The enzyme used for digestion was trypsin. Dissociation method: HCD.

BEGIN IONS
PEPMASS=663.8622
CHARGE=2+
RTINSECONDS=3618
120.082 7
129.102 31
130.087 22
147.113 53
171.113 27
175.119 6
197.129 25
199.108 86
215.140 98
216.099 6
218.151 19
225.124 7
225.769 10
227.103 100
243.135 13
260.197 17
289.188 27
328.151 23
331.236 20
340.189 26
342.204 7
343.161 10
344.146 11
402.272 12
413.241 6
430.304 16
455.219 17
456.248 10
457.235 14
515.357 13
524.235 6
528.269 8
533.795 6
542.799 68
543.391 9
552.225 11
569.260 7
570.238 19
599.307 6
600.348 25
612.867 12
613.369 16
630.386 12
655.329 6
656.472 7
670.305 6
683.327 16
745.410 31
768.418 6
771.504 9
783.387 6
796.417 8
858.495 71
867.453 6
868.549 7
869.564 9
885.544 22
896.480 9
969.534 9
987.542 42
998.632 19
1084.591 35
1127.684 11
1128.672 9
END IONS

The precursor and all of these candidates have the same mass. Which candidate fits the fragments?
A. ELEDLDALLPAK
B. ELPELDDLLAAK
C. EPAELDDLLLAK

B (ELPELDDLLAAK). Series b and y, matched ions: 5 for A, 13 for B and 4 for C.

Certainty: confident, 99%
Matched peaks:
y1-H2O	129.102
y1-NH3	130.087
y1	147.113
a2	215.140
y2	218.151
b2-H2O	225.124
PE internal	227.103
b2	243.135
y3	289.188
b3	340.189
DLL internal	342.204
LDD internal	344.146
y4	402.272
DLLA internal	413.241
y5	515.357
y10-H2O^2	533.795
y10^2	542.799
PELDD internal	570.238
y6	630.386
PELDDL internal	683.327
y7	745.410
y8	858.495
y9-H2O	969.534
y9	987.542
y10	1084.591
Probable co-eluting peptide: TPELNDILVALK (2+), giving b2 199.108, y2 260.197, b3 328.151, y3 331.236, y4 430.304, y5 543.391, y6 656.472, b6 670.305, y7 771.504, b7 783.387, y8 885.544, b8 896.480, y9 998.632